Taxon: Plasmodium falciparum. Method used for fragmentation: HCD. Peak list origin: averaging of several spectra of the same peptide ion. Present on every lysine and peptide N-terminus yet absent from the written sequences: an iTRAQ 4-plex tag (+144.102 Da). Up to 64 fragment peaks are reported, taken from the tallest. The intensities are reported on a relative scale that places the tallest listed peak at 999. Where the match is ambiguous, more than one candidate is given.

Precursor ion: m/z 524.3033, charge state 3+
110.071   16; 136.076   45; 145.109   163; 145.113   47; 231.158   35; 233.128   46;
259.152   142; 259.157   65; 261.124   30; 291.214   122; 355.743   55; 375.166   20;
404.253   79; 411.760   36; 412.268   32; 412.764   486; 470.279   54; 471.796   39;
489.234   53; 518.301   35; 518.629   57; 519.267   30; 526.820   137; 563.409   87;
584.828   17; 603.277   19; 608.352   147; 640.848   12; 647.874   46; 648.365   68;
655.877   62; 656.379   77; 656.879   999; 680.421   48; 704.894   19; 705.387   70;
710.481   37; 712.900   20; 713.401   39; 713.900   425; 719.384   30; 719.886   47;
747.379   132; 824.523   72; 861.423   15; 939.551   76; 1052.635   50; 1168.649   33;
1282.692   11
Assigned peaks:
  136.076 immonium Y
  145.109 intact tag
  231.158 a1
  233.128 PY-CO internal
  259.152 b1
  261.124 PY internal
  291.214 y1
  355.743 y3 2+
  404.253 y4-NH3 2+
  412.764 y4 2+
  470.279 y5 2+
  489.234 PYLD internal
  518.301 precursor-H2O 3+
  518.629 precursor-NH3 3+
  519.267 b3
  526.820 y6 2+
  563.409 y2
  603.277 PYLDN internal
  608.352 y7 2+
  640.848 b8 2+
  647.874 y8-H2O 2+
  648.365 y8-NH3 2+
  656.879 y8 2+
  710.481 y3
  719.384 a5
  747.379 b5
  824.523 y4
  861.423 b6
  939.551 y5
  1052.635 y6
ID: NPYLDNFKK
Match probability: 0.99
Modifications: only the fixed ones
Chemical formula: C65[13C]9H115N16[15N]3O18
Intensity explained: 75%
Bonds covered: 8 of 8
From protein: High molecular weight rhoptry protein 3 (RhopH3, Q8I395)
Residues: 288-296
Order taken from the database: none